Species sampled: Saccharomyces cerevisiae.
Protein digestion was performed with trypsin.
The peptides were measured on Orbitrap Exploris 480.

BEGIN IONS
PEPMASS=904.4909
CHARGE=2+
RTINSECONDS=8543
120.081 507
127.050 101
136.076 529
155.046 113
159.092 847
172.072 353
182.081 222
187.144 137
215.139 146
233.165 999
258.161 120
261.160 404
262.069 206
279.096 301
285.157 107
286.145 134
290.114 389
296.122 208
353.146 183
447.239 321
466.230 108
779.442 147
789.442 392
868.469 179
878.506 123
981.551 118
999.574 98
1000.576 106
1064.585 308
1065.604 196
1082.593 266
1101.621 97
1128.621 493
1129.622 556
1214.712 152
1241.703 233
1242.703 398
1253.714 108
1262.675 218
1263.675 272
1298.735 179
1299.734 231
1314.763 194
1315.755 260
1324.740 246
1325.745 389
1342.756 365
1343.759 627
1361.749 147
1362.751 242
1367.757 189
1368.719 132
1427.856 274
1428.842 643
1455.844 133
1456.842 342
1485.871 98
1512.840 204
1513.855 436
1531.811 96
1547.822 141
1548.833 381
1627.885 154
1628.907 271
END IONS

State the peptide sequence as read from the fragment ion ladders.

From precursor m/z 904.4909 and charge 2+, the neutral mass comes to 1806.967 Da.

With water plus a proton (19.018) as the starting point, the y ladder from the C-terminus reads:
y1 182.081: +163.063 = Y
y2 296.122: +114.041 = N
y3 353.146: +57.024 = G
y4 466.230: +113.084 = L/I
y 1262.675: +796.445 = an open gap
y 1361.749: +99.074 = V
y 1547.822: +186.073 = W
Delta (MH+ - last y): 260.15 = a gap that may be F + L/I (this step gives no order)

Series: b; read from: N-terminus; start: a proton (1.007):
b2 261.160: +260.153 = a gap that may be F + L/I (this step gives no order)
b3 447.239: +186.079 = W
b 789.442: +342.203 = an open gap
b 999.574: +210.132 = a gap that may be L/I + P (this step gives no order)
b 1128.621: +129.047 = E
b 1241.703: +113.082 = L/I
b 1342.756: +101.053 = T
b 1455.844: +113.088 = L/I
Gap from the last b ion to MH+ - H2O: 334.12 = an open gap

Between the cleavages of b 789.442 and y 1262.675, by the precursor mass: 243.14 = a gap that may be D + K, or R + S (this step gives no order)

What the steps support is [260.153 Da]WV[243.14 Da][210.132 Da]ELTLGNY; they leave the rest open. Any L could be I.

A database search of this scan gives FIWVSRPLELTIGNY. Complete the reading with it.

260.153 Da is FI, whose residues add up to 260.152.
243.14 Da is SR, whose residues add up to 243.133.
210.132 Da is PL, whose residues add up to 210.137.
Whole peptide: calculated 1806.967 Da, measured 1806.967.

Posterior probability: 0.99
Matched peaks: {"233.17": "a2", "159.09": "imm(W)", "1129.62": "b9 iso1", "136.08": "imm(Y)", "120.08": "imm(F)", "1128.62": "b9", "261.16": "b2", "789.44": "b6", "1325.75": "b11-H2O iso1", "1342.76": "b11", "172.07": "internal GN", "447.24": "b3", "279.10": "y2-NH3", "1263.68": "y11 iso1", "1315.76": "a11 iso1", "1324.74": "b11-H2O", "1362.75": "y12 iso1", "1241.70": "b10", "182.08": "y1", "1262.68": "y11", "296.12": "y2", "1314.76": "a11", "353.15": "y3", "1361.75": "y12", "215.14": "internal LT", "1547.82": "y13", "187.14": "internal LT-CO", "1455.84": "b12", "466.23": "y4", "285.16": "internal IGN", "1000.58": "b8 iso1", "999.57": "b8"}